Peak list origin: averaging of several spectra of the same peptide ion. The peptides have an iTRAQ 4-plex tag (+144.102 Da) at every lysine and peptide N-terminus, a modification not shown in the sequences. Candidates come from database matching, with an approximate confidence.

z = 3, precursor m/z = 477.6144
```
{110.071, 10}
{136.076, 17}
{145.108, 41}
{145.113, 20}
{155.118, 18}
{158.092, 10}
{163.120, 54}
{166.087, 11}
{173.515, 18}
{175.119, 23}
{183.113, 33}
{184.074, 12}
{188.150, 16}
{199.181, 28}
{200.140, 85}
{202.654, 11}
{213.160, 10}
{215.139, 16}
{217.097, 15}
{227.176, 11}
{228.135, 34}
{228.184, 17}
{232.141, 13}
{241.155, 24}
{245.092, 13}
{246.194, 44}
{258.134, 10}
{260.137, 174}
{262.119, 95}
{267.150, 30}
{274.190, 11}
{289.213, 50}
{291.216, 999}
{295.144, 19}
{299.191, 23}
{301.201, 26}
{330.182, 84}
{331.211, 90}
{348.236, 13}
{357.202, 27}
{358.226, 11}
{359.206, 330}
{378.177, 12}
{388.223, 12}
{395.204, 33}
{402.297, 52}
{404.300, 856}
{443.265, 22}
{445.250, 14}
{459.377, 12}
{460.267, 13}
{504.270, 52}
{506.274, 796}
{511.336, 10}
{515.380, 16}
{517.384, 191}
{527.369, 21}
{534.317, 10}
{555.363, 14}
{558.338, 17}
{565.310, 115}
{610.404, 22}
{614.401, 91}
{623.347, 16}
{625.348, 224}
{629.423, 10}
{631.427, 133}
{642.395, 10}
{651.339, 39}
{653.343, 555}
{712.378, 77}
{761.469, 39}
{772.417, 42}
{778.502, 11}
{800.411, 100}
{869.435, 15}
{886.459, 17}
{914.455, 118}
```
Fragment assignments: 291.216: y1 +K | 404.300: y2 +L | 202.654: y2²⁺ | 517.384: y3 +L | 631.427: y4 +N | 778.502: y5 +F | 260.137: b1 +D | 359.206: b2 +V | 506.274: b3 +F | 653.343: b4 +F | 800.411: b5 +F | 914.455: b6 +N | 274.190: y1-NH3 | 614.401: y4-NH3 | 761.469: y5-NH3 | 232.141: a1 | 331.211: a2 | 625.348: a4 | 772.417: a5 | 886.459: a6 | 199.181: LL-CO internal | 200.140: NL-CO internal | 227.176: LL internal | 228.135: NL internal | 262.119: FN internal | 267.150: FF-CO internal | 295.144: FF internal | 145.108: cleaved tag
Suggested sequence: DVFFFNLLK
Certainty: 0.99
Also possible: nothing close
PTMs: only the fixed ones
Intensity explained: 81%
Residues whose order the peaks leave open: none

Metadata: This one is from Plasmodium falciparum. The fragments were produced by HCD.